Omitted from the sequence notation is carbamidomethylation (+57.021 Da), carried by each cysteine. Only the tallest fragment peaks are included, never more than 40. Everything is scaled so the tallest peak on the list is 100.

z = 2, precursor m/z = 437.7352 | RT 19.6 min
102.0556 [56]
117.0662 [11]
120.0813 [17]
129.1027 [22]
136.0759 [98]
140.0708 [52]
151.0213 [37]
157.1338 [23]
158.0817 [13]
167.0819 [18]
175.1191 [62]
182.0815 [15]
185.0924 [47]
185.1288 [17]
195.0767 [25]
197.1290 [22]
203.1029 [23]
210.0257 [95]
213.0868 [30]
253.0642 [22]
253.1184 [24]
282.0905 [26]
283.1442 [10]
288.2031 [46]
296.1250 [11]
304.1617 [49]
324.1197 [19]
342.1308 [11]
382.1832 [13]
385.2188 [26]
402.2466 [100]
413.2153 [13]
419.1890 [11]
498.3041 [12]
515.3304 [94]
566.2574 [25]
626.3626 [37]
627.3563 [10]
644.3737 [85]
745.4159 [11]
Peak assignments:
175.1191 y(1) +R
288.2031 y(2) +L
402.2466 y(3) +N
515.3304 y(4) +L
644.3737 y(5) +E
745.4159 y(6) +T
385.2188 y(3)-17
498.3041 y(4)-17
626.3626 y(5)-18
213.0868 b(2)-18
342.1308 b(3)-18
102.0556 a(1)
203.1029 a(2)
Peptide matches:
1. ETELNLR: high, 99%
Mods: none
Calculated monoisotopic mass: 873.4556 Da
Intensity explained: 44%
Bonds covered: 6 of 6
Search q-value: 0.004
Protein match: Keratin, type I cytoskeletal 14 (KRT14, P02533)
Precursor neutral mass: 873.456 Da
Stretches of unproven order: none

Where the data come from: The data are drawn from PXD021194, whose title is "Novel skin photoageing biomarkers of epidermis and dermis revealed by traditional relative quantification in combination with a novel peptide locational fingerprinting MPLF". The sample was prepared from Homo sapiens. The protein sample was treated with trypsin for digestion. Instrument = Q Exactive; fragmentation = HCD.